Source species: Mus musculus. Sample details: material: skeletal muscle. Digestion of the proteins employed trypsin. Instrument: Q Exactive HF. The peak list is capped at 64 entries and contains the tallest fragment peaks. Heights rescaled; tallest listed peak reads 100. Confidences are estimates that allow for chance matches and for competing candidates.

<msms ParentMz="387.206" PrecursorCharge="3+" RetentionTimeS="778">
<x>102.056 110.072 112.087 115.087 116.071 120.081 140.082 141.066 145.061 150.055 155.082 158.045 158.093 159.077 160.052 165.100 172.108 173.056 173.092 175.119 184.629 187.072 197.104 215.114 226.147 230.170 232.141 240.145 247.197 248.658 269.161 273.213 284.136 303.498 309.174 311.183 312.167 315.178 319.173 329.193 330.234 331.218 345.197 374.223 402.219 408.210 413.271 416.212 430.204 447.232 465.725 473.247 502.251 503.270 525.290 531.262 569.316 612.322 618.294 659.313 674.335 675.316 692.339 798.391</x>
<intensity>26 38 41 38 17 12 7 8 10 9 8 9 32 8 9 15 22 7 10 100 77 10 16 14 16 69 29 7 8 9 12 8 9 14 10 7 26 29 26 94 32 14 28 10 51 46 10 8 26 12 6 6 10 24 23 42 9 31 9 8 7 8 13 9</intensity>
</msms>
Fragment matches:
y1 +R: 175.119
y2 +G: 232.141
y3 +P: 329.193
y3++: 165.100
y6++ +SGR: 315.178
y8++ +GE: 408.210
b1 +[+229.1629]-D: 345.197
b2 +G: 402.219
b3 +E: 531.262
b4 +S: 618.294
b5 +G: 675.316
b6++ +R: 416.212
y1-NH3: 158.093
y2-NH3: 215.114
y3-H2O: 311.183
y3-NH3: 312.167
y5-NH3: 525.290
y6-NH3: 612.322
y8-NH3: 798.391
a2: 374.223
a3: 503.270
internal-SG: 145.061
internal-PG: 155.082
internal-GE-CO: 159.077
internal-GE: 187.072
internal-ESGR: 430.204
immonium E: 102.056
immonium R-NH3: 112.087
intact tag: 230.170
What it could be:
* [+229.1629]-DGESGRPGR (99%)
Calculated mass: 1158.5944 Da
Share of listed intensity explained: 61%
Protein: Collagen alpha-1(III) chain (Col3a1, P08121)
Position in protein: 229-237
Measured neutral mass: 1158.596 Da
Residues the ladder does not order: none